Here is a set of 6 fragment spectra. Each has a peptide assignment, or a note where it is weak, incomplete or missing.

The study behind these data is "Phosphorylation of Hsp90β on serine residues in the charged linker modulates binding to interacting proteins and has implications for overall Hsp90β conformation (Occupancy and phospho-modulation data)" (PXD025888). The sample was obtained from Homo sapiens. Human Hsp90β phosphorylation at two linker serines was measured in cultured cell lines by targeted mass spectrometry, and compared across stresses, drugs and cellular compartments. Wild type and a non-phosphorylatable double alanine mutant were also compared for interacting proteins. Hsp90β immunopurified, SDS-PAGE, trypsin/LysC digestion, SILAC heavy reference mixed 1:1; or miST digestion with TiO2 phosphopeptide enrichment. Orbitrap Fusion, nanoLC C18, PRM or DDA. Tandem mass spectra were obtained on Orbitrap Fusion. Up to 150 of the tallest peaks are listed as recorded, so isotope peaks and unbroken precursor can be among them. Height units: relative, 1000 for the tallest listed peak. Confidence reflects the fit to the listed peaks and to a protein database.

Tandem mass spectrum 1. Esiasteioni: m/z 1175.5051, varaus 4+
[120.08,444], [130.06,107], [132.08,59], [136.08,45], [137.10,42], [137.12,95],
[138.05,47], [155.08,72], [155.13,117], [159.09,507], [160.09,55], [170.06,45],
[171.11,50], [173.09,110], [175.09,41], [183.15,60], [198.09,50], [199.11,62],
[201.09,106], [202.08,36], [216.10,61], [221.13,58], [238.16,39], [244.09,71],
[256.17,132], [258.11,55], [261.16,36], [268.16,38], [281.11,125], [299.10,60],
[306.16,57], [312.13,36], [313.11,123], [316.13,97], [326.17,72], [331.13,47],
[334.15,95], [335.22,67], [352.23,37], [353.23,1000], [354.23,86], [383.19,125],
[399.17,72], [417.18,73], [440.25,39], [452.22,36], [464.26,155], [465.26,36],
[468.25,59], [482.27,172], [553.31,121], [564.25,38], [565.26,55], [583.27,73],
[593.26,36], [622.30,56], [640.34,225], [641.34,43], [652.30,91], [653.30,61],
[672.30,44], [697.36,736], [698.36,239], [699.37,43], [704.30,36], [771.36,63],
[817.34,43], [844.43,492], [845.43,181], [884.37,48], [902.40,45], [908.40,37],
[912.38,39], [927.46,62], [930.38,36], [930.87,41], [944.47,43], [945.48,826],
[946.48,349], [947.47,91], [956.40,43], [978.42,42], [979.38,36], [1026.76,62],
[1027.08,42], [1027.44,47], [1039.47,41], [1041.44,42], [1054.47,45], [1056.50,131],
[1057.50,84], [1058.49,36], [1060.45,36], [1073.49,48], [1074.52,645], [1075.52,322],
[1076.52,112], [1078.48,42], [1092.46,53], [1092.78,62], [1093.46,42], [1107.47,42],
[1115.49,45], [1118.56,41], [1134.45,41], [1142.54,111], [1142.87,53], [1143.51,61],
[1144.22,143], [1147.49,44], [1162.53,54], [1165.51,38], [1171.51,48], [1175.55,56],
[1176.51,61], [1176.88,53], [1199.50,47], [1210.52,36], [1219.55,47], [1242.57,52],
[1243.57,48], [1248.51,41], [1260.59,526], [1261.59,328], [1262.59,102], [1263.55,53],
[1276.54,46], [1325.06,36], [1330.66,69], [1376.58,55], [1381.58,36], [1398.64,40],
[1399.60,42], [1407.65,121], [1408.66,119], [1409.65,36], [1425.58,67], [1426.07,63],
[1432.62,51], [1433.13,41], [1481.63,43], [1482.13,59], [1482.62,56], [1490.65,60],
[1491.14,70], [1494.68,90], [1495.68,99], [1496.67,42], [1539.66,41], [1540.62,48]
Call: none found

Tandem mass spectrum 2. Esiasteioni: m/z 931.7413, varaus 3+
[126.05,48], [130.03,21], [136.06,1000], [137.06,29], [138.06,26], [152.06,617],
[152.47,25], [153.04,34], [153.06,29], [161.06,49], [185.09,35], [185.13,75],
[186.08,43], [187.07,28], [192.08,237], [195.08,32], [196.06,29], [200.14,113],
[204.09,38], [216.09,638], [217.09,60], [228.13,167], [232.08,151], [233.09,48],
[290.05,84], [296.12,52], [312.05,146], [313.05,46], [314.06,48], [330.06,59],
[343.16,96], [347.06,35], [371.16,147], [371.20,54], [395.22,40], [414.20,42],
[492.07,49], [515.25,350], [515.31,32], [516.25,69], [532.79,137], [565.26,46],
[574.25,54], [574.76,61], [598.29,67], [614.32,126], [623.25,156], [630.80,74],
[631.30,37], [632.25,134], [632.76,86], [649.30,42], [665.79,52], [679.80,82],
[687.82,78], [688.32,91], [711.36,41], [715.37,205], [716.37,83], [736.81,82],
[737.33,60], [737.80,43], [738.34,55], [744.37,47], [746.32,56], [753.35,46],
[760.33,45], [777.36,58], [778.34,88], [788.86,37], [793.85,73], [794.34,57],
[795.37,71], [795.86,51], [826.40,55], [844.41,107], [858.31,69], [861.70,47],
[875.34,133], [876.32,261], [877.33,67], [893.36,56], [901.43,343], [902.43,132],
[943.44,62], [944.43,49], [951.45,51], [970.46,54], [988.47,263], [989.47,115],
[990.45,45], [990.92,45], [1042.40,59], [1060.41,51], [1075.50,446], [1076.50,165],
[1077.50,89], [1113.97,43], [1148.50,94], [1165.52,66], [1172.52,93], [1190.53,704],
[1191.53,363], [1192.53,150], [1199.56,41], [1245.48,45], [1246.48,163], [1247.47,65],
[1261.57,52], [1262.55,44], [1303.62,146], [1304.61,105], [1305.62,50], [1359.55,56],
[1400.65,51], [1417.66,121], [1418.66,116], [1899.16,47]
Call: QTS[Phospho]NR[Label:13C(6)15N(4)]SEPSGEINIDSSGETVGSGER[Label:13C(6)15N(4)], probability 0.45 / QT[Phospho]SNR[Label:13C(6)15N(4)]SEPSGEINIDSSGETVGSGER[Label:13C(6)15N(4)], probability 0.40 / QTSNR[Label:13C(6)15N(4)]S[Phospho]EPSGEINIDSSGETVGSGER[Label:13C(6)15N(4)], probability 0.15
The peaks do not settle the modification site.
Protein: Condensin-2 complex subunit D3 (NCAPD3, P42695)
Explained peaks for the first candidate: 185.09: internal PS | 185.13: y_1 | 187.07: internal GE | 200.14: internal IN-CO | 228.13: internal IN | 343.16: internal NID | 371.16: internal EPSG | 414.20: y_8-NH3++ | 515.25: y_5 | 516.25: y_5 isotope | 598.29: internal PSGEIN | 614.32: y_6 | 623.25: b_11-H2O++ | 632.25: b_11++ | 632.76: b_11++ isotope | 715.37: y_7 | 716.37: y_7 isotope | 736.81: b_13-H2O++ | 737.33: b_13-H2O++ isotope | 793.85: b_14-NH3++ | 794.34: b_14-NH3++ isotope | 795.37: b_7-H3PO4 | 826.40: y_8-H2O | 844.41: y_8 | 875.34: b_7-H2O | 876.32: b_7-NH3 | 877.33: b_7-NH3 isotope | 893.36: b_7 | 901.43: y_9 | 902.43: y_9 isotope | 970.46: y_10-H2O | 988.47: y_10 | 989.47: y_10 isotope | 1060.41: b_9-NH3 | 1075.50: y_11 | 1076.50: y_11 isotope | 1077.50: y_11 2nd isotope | 1165.52: b_11-H3PO4 | 1172.52: y_12-H2O | 1190.53: y_12 | 1191.53: y_12 isotope | 1192.53: y_12 2nd isotope | 1245.48: b_11-H2O | 1246.48: b_11-NH3 | 1247.47: b_11-NH3 isotope | 1303.62: y_13 | 1304.61: y_13 isotope | 1305.62: y_13 2nd isotope | 1359.55: b_12-NH3 | 1417.66: y_14 | 1418.66: y_14 isotope

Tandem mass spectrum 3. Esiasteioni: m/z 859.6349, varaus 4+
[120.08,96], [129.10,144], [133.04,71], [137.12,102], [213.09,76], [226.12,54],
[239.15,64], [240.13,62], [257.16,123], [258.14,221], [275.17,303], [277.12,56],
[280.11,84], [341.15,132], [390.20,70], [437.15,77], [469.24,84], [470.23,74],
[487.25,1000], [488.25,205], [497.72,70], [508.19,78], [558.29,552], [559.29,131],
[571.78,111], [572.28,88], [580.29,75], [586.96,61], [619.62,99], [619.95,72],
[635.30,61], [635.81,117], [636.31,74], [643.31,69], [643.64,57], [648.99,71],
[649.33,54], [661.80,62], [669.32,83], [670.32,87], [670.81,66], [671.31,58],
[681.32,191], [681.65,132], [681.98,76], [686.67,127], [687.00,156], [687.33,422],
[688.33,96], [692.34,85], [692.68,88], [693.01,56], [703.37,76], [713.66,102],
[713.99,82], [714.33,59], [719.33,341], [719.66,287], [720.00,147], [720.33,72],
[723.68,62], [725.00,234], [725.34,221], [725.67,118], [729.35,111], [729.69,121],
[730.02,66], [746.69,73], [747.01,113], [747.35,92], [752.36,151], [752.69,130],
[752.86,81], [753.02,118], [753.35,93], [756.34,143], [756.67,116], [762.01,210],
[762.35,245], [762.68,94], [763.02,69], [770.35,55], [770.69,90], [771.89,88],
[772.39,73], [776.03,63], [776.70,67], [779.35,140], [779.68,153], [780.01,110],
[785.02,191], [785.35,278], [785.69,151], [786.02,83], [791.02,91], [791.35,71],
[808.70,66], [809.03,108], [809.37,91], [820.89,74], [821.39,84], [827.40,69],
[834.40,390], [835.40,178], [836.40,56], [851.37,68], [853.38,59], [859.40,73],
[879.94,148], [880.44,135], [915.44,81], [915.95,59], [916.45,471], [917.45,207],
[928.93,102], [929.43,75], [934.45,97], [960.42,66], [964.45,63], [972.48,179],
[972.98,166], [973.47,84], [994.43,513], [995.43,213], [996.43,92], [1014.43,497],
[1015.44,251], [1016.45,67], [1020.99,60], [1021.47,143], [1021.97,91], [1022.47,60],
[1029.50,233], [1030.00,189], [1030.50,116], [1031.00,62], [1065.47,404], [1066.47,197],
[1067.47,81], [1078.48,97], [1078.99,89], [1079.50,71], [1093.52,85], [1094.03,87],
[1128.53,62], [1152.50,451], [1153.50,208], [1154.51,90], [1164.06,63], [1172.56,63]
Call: FLS[Phospho]RSVEDVRPHHTDANNQSAC[Carbamidomethyl]FEAPDQK, probability 0.65 / FLSRS[Phospho]VEDVRPHHTDANNQSAC[Carbamidomethyl]FEAPDQK, probability 0.35
The peaks do not settle the modification site.
Protein: Protein PRRC2C (PRRC2C, Q9Y520)
Explained peaks for the first candidate: 120.08: F immonium | 129.10: y_1-H2O | 133.04: C(cam) immonium | 213.09: internal PD | 257.16: y_2-H2O | 258.14: y_2-NH3 | 275.17: y_2 | 277.12: internal FE | 341.15: internal PDQ | 390.20: y_3 | 437.15: internal C[Carbamidomethyl]FE | 469.24: y_4-H2O | 470.23: y_4-NH3 | 487.25: y_4 | 488.25: y_4 isotope | 497.72: y_8++ | 508.19: internal AC[Carbamidomethyl]FE | 558.29: y_5 | 559.29: y_5 isotope | 619.62: b_15+++ | 619.95: b_15+++ isotope | 635.30: b_10++ | 643.31: b_16+++ | 643.64: b_16+++ isotope | 669.32: y_6-H2O | 681.32: b_17+++ | 681.65: b_17+++ isotope | 681.98: b_17+++ 2nd isotope | 687.33: y_6 | 688.33: y_6 isotope | 703.37: b_12-H3PO4++ | 719.33: b_18+++ | 719.66: b_18+++ isotope | 720.00: b_18+++ 2nd isotope | 720.33: b_18+++ 3rd isotope | 752.36: b_12++ | 752.86: b_12++ isotope | 753.35: b_12++ 2nd isotope | 762.01: b_19+++ | 762.35: b_19+++ isotope | 762.68: b_19+++ 2nd isotope | 763.02: b_19+++ 3rd isotope | 791.02: b_20+++ | 791.35: b_20+++ isotope | 820.89: b_13++ | 821.39: b_13++ isotope | 834.40: y_7 | 835.40: y_7 isotope | 836.40: y_7 2nd isotope | 879.94: b_15-H3PO4++ | 880.44: b_15-H3PO4++ isotope | 916.45: b_8-H3PO4 | 917.45: b_8-H3PO4 isotope | 928.93: b_15++ | 929.43: b_15++ isotope | 964.45: b_16++ | 972.48: b_17-H3PO4++ | 972.98: b_17-H3PO4++ isotope | 973.47: b_17-H3PO4++ 2nd isotope | 994.43: y_8 | 995.43: y_8 isotope | 996.43: y_8 2nd isotope | 1014.43: b_8 | 1015.44: b_8 isotope | 1016.45: b_8 2nd isotope | 1021.47: b_17++ | 1021.97: b_17++ isotope | 1022.47: b_17++ 2nd isotope | 1029.50: b_18-H3PO4++ | 1030.00: b_18-H3PO4++ isotope | 1030.50: b_18-H3PO4++ 2nd isotope | 1031.00: b_18-H3PO4++ 3rd isotope | 1065.47: y_9 | 1066.47: y_9 isotope | 1067.47: y_9 2nd isotope | 1078.48: b_18++ | 1078.99: b_18++ isotope | 1079.50: b_18++ 2nd isotope | 1093.52: b_19-H3PO4++ | 1094.03: b_19-H3PO4++ isotope | 1152.50: y_10 | 1153.50: y_10 isotope | 1154.51: y_10 2nd isotope | 1172.56: b_21-H3PO4++

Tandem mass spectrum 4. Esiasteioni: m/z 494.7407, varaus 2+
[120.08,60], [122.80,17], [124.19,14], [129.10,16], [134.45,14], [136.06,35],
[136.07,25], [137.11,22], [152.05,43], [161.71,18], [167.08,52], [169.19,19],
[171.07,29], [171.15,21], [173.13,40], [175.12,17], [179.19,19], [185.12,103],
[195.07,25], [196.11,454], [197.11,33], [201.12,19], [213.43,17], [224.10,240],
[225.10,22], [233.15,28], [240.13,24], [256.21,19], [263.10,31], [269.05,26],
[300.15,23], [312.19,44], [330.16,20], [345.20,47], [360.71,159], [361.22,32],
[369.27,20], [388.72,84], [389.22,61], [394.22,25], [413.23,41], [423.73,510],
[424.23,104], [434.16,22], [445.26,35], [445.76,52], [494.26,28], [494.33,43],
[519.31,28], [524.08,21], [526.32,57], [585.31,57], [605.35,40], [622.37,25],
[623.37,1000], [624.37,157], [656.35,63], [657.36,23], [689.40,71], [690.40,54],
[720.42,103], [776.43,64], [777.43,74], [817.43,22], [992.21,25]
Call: TS[Phospho]PPLLDR[Label:13C(6)15N(4)], probability 0.85 / T[Phospho]SPPLLDR[Label:13C(6)15N(4)], probability 0.15
The peaks do not settle the modification site.
PTMs: phosphorylation on S2 and a heavy SILAC label on R8
Protein: Serine/arginine repetitive matrix protein 2 (SRRM2, Q9UQ35)
Order not shown by the fragments: T1-S2
Explained peaks for the first candidate: 171.07: b_2-H3PO4 | 185.12: y_1 | 269.05: b_2 | 300.15: y_2 | 312.19: y_5++ | 360.71: y_6++ | 361.22: y_6++ isotope | 413.23: y_3 | 526.32: y_4 | 623.37: y_5 | 624.37: y_5 isotope | 720.42: y_6

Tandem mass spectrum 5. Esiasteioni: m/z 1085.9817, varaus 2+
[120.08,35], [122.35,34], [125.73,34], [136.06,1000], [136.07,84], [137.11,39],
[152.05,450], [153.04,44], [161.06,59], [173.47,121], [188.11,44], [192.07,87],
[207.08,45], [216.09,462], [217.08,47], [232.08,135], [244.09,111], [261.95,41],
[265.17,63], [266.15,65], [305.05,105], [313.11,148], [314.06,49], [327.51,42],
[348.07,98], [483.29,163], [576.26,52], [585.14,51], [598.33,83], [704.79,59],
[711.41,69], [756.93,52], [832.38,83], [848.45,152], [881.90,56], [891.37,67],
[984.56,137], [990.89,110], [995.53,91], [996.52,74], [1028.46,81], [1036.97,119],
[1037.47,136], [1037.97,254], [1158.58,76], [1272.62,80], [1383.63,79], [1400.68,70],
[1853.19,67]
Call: NES[Phospho]SSSVQNYFHLDSLQK[Label:13C(6)15N(2)], probability 0.60 / NESSS[Phospho]SVQNYFHLDSLQK[Label:13C(6)15N(2)], probability 0.15 / NESS[Phospho]SSVQNYFHLDSLQK[Label:13C(6)15N(2)], probability 0.15 / NESSSS[Phospho]VQNYFHLDSLQK[Label:13C(6)15N(2)], probability 0.05
The peaks do not settle the modification site.
Protein: Trafficking kinesin-binding protein 1 (TRAK1, Q9UPV9)
Explained peaks for the first candidate: 120.08: F immonium | 136.07: Y immonium | 137.11: y_1-H2O | 244.09: b_2 | 265.17: y_2-H2O | 266.15: y_2-NH3 | 313.11: b_3-H3PO4 | 483.29: y_4 | 585.14: b_5 | 598.33: y_5 | 711.41: y_6 | 848.45: y_7 | 995.53: y_8 | 996.52: y_8 isotope | 1036.97: precursor-H3PO4++ | 1037.47: precursor-H3PO4++ isotope | 1037.97: precursor-H3PO4++ 2nd isotope | 1158.58: y_9 | 1272.62: y_10 | 1383.63: y_11-NH3 | 1400.68: y_11

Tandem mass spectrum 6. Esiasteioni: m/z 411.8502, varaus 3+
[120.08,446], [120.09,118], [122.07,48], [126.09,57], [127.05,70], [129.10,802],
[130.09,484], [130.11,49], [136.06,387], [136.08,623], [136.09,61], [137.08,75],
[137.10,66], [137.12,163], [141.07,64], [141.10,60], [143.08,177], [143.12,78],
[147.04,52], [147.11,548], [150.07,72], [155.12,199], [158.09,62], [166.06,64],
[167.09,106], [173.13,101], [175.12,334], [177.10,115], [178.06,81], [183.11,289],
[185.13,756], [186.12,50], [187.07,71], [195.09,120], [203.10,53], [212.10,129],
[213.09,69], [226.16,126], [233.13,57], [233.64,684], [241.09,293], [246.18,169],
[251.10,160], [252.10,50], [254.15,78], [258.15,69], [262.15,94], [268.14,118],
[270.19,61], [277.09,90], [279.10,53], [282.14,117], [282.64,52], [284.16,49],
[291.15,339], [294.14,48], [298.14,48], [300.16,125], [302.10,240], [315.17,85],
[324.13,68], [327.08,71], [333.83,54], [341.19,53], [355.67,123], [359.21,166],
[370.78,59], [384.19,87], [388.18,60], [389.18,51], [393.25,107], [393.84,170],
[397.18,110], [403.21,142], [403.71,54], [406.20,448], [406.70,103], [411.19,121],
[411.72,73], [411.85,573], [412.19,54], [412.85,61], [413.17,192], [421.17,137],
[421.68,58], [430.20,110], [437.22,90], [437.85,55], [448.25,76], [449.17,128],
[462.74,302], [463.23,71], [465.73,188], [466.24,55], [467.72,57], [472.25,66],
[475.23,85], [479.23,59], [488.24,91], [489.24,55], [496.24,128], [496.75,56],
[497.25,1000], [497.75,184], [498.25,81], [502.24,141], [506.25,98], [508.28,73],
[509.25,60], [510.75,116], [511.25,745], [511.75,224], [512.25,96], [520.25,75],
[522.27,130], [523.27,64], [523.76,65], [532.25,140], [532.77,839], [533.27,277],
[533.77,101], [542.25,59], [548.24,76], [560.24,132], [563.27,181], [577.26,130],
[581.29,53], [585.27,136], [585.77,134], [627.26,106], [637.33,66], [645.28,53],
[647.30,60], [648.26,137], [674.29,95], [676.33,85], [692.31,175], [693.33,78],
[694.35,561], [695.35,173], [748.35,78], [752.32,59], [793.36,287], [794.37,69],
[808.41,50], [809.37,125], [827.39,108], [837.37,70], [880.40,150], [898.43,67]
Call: AAS[Phospho]LTEDR[Label:13C(6)15N(4)]DR[Label:13C(6)15N(4)], probability 0.99
PTMs: phosphorylation on S3, a heavy SILAC label on R8 and a heavy SILAC label on R10
Protein: Eukaryotic translation initiation factor 4 gamma 1 (EIF4G1, Q04637)
Order not shown by the fragments: none
Explained peaks: 143.08: b_2 | 185.13: y_1 | 212.10: b_3-H3PO4 | 233.64: y_3++ | 282.14: y_2-H2O | 282.64: y_4-NH3++ | 291.15: y_4++ | 300.16: y_2 | 355.67: y_5++ | 388.18: y_9+++ | 397.18: y_6-H2O++ | 406.20: y_6++ | 406.70: y_6++ isotope | 411.19: internal EDR[Label:13C(6)15N(4)] | 411.85: precursor+++ | 412.19: precursor+++ isotope | 448.25: y_3-H2O | 462.74: y_7++ | 463.23: y_7++ isotope | 497.25: y_8-H3PO4++ | 497.75: y_8-H3PO4++ isotope | 498.25: y_8-H3PO4++ 2nd isotope | 532.77: y_9-H3PO4++ | 533.27: y_9-H3PO4++ isotope | 533.77: y_9-H3PO4++ 2nd isotope | 563.27: y_4-H2O | 581.29: y_4 | 692.31: y_5-H2O | 793.36: y_6-H2O | 794.37: y_6-H2O isotope